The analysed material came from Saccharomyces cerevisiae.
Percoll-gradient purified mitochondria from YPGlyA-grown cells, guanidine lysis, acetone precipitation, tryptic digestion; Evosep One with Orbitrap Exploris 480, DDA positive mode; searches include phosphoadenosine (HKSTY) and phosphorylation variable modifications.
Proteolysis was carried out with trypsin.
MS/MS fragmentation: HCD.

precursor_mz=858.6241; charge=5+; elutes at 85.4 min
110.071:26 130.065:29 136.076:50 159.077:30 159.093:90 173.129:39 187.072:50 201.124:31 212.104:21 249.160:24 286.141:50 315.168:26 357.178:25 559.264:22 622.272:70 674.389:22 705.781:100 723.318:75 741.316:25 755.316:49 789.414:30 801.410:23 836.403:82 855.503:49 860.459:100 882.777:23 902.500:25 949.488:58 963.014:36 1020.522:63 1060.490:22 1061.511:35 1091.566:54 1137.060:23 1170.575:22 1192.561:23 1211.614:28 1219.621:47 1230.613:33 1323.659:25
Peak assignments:
- 855.50: y8
- 1137.06: y21(2+)
- 187.07: b2
- 286.14: b3
- 357.18: b4
- 559.26: b10-NH3(2+)
- 159.08: a2
- 110.07: immonium H
- 136.08: immonium Y
- 159.09: immonium W
Plausible peptides:
1. DAVALEDKEYPNWLWSVLDSDHVVEHAAEDPEGQALLK (60%)
Neutral mass: 4288.084 Da